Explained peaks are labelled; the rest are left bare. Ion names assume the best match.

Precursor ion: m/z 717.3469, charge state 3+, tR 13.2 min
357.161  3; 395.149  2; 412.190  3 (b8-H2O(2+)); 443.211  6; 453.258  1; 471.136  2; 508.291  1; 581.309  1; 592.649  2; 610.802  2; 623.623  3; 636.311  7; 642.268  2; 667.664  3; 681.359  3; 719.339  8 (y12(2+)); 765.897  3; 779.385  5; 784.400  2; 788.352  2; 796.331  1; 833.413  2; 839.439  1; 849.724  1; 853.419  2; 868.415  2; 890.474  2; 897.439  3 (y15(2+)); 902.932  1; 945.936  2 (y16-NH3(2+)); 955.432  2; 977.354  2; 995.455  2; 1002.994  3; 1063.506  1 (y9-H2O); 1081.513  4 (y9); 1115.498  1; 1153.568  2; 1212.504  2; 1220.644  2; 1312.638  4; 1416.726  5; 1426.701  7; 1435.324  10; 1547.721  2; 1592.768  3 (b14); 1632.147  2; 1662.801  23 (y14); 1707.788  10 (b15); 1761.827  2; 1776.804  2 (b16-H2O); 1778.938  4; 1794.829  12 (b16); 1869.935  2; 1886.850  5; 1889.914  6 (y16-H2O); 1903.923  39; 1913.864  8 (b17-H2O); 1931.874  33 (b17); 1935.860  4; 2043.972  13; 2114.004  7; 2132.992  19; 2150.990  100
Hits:
1. GANNMPKQVEVRMHDSHLS (90%)
Modifications: none; Chemical formula: C88H144N30O29S2; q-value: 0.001; Organism: Mus musculus; Neutral mass: 2149.019 Da; Residues the ladder does not order: G1-N4, P6-K7, Q8-E10, V11-H14, L18-S19

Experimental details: The sample analysed here came from Mus musculus. Neuropeptides in the extracellular space of mouse primary somatosensory cortex were sampled in vivo with a membrane-free silicon nanodialysis probe and analysed by LC-MS (DDA-PASEF discovery, PRM-PASEF targeted). Somatosensory cortex tissue extracts were analysed by DDA to build a spectral library and to compare peptides with local mRNA expression. The peptides went into the measurement without being digested by a protease. The mass spectrometer was timsTOF Pro.